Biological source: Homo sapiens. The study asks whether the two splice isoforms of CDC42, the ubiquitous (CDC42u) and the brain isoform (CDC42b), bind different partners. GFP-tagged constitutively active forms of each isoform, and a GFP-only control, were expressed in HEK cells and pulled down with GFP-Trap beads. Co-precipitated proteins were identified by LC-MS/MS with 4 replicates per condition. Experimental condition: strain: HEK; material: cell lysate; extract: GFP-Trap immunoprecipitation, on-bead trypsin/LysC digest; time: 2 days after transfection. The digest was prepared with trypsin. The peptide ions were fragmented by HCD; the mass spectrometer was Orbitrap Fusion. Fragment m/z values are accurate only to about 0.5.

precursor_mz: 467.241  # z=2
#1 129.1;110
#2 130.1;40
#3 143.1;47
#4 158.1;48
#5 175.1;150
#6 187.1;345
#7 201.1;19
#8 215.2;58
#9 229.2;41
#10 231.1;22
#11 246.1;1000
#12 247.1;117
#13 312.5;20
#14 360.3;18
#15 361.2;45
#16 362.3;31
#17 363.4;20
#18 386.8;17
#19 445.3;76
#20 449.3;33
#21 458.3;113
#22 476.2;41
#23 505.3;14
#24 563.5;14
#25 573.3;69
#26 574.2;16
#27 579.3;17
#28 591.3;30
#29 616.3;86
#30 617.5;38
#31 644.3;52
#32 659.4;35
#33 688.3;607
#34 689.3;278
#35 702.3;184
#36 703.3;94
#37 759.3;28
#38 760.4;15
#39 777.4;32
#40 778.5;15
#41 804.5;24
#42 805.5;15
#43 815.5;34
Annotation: 175.1 = y1; 361.2 = y3; 476.2 = y4; 215.2 = b2; 573.3 = b5; 702.3 = b6; 759.3 = b7; 158.1 = y1-NH3; 187.1 = a2; 574.2 = b5 M+1; 703.3 = b6 M+1; 760.4 = b7 M+1
Candidate: LTRSDEGR - 0.90; alternatively (ac)-MGRAMVAR - 0.10
More than one peptide fits the precursor and some of the fragments.
Chemical formula: C36H64N14O15; Measured neutral mass: 932.467 Da; Order taken from the database: L1-T2, R3-S4